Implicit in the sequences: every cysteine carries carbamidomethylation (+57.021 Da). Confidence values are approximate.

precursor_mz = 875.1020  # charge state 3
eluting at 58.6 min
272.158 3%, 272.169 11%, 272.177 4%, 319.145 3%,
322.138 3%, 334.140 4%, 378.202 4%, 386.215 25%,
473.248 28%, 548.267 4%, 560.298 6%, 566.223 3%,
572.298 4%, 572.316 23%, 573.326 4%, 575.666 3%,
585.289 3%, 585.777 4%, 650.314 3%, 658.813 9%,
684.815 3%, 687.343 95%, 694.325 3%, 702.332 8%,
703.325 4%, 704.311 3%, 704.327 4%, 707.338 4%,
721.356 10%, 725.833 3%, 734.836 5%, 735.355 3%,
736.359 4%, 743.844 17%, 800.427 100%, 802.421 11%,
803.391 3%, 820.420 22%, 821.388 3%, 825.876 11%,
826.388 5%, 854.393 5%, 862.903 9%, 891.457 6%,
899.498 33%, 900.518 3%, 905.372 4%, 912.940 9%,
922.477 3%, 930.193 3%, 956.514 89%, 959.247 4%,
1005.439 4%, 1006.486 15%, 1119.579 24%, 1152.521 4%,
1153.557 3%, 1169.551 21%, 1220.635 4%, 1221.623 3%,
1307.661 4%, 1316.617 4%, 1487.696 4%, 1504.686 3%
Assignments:
mz,ion
272.169,y2+ +PR
386.215,y3+ +N
473.248,y4+ +S
572.316,y5+ +V
687.343,y6+ +D
800.427,y7+ +L
899.498,y8+ +V
956.514,y9+ +G
1119.579,y10+ +Y
560.298,y10++
1220.635,y11+ +T
1307.661,y12+ +S
378.202,b3+ +IYT
650.314,b6+ +TNG
721.356,b7+ +A
820.420,b8+ +V
891.457,b9+ +A
1006.486,b10+ +D
1169.551,b11+ +Y
1316.617,b12+ +F
1504.686,b14+ +ST
704.327,b7-NH3+
803.391,b8-NH3+
1152.521,b11-NH3+
322.138,int(TYG)
Potential peptides:
1. IYTTNGAVADYFSTYGVLDVSNPR	99%
Modified residues: none; Taxon: Candidatus Lokiarchaeum; Observed mass: 2622.284 Da

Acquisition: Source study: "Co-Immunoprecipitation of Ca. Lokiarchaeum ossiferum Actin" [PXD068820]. The sample comes from Candidatus Lokiarchaeum ossiferum. The sample: material: formaldehyde-crosslinked cell lysate; treatment: anti-Lokiactin antibody pull-down; extract: immunoprecipitation, on-bead digest. Protease: trypsin. Spectra from timsTOF HT.